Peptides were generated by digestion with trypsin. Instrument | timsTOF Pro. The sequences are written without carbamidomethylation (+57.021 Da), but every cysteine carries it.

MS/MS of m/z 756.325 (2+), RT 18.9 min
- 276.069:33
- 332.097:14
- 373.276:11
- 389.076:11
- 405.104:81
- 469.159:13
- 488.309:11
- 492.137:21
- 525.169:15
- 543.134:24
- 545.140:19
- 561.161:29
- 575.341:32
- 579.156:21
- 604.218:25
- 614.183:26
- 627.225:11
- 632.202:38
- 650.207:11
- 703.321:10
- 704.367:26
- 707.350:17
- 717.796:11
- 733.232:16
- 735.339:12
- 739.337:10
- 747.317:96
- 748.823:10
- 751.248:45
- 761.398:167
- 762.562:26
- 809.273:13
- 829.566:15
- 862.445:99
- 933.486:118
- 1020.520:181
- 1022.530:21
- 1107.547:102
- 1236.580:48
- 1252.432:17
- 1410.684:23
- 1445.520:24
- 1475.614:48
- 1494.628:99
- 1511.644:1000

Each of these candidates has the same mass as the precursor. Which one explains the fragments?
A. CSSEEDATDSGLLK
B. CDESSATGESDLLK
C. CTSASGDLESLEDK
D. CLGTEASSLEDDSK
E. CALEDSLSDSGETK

It is B, CDESSATGESDLLK. Compare the matched b and y ions: 1 for A, 14 for B, 0 for C, 0 for D and 0 for E.

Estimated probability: 99%
Marked peaks: 1511.644: p; 1020.520: y10; 761.398: y7; 933.486: y9; 1107.547: y11; 862.445: y8; 747.317: p-H2O²⁺; 405.104: b3; 1236.580: y12; 751.248: b7; 632.202: b6-H2O; 276.069: b2; 575.341: y5; 561.161: b5-H2O; 704.367: y6; 492.137: b4; 1252.432: b12; 733.232: b7-H2O; 650.207: b6; 373.276: y3; 488.309: y4